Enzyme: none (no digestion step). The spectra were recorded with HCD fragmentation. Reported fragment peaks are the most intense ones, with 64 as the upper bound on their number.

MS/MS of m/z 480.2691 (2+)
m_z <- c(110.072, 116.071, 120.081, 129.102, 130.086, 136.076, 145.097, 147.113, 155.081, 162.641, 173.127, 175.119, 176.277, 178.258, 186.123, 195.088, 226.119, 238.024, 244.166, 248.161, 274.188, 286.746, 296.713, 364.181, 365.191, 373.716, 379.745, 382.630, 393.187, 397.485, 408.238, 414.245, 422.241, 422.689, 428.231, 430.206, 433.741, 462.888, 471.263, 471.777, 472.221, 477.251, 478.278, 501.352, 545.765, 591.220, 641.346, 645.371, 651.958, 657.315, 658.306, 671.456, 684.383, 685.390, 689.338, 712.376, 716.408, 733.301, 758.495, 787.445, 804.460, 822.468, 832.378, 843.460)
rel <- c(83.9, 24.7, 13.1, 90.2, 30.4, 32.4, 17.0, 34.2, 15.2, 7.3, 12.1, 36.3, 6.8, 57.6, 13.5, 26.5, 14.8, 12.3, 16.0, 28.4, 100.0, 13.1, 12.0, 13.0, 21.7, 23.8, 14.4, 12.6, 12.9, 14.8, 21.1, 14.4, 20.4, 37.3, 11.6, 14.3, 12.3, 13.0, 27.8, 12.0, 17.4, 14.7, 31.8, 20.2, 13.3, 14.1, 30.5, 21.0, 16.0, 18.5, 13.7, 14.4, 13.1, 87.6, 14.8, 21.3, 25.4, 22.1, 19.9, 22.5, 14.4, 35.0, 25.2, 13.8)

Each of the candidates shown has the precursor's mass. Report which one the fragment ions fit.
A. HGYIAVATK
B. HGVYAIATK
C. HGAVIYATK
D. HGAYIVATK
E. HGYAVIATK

C, HGAVIYATK. Matched b and y ions per candidate: 6 for A, 6 for B, 8 for C, 6 for D and 6 for E.

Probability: 0.99
Matched peaks: y1-H2O+ (129.102), imm. H (110.072), y8+ (822.468), y1+ (147.113), imm. Y (136.076), b5+ (478.278), b6+ (641.346), y1-NH3+ (130.086), y2+ (248.161), prec-H2O++ (471.263), b2+ (195.088), b4+ (365.191), b7+ (712.376), y8-H2O+ (804.460), a7+ (684.383)